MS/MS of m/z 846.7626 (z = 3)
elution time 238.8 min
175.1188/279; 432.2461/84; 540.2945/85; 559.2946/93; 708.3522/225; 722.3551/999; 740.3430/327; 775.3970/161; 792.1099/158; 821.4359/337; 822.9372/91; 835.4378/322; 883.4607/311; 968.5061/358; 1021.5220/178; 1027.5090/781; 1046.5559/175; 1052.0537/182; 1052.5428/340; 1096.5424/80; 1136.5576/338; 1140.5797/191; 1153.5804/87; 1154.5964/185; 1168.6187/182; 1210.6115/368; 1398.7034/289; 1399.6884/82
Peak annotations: 432.2461 is y4, 708.3522 is y6, 821.4359 is y7, 968.5061 is y8, 1153.5804 is y11, 1210.6115 is y12, 1398.7034 is y14, 1027.5090 is b9, 1140.5797 is b10, 1021.5220 is y9-18, 1136.5576 is y11-17
Putative peptide: YGVSKEISYISTGGGAFLEFVEGK (confidence 90%)
PTMs: none
Calculated monoisotopic mass: 2537.2690 Da
Precursor mass error: -1.2 ppm
Bond coverage: 8 of 23
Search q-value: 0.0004
From protein: Phosphoglycerate kinase (pgk, Q88D64)

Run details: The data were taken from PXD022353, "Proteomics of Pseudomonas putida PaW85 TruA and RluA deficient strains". Taxonomy: Pseudomonas putida KT2440. Conditions of this sample: strain: PaW85 (KT2440 isogenic); material: whole cells; genotype: wild type; medium: M9 glucose + casamino acids; time: mid-log phase. The sample was digested using trypsin. Instrument used: LTQ Orbitrap XL.